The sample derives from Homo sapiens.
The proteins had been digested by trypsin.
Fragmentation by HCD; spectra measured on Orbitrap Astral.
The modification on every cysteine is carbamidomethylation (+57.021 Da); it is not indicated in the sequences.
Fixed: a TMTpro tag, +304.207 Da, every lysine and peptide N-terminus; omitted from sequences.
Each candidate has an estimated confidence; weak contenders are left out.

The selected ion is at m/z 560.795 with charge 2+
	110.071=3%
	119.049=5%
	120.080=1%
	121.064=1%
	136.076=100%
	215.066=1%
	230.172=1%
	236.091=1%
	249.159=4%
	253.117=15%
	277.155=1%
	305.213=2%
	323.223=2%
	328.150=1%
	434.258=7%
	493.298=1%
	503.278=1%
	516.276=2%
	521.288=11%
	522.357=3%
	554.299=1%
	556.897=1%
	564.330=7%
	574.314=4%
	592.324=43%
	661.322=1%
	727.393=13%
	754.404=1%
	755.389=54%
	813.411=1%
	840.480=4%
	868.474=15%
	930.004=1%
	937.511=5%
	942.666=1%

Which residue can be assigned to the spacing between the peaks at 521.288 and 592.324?
Between the peaks lies a gap of 71.036, matching alanine (A), for which the residue mass is 71.037.

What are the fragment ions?
136.076 = Imm-Y, 755.389 = b(4), 592.324 = b(3), 868.474 = b(5), 253.117 = y(2), 727.393 = a(4), 521.288 = b(2), 434.258 = b(1), 564.330 = a(3), 249.159 = internal YL-CO, 574.314 = b(3)-H2O, 840.480 = a(5), 305.213 = intact tag, 503.278 = b(2)-H2O, 493.298 = a(2), 277.155 = internal YL

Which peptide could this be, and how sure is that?
1. ESAYLYA (95%)

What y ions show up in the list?
y2.

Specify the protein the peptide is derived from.
Mimecan (OGN, P20774), residues 120 to 126.

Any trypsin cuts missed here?
No, none.

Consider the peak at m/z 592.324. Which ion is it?
m/z 592.324 represents b(3), namely the first 3 residues (ESA), charge 1+.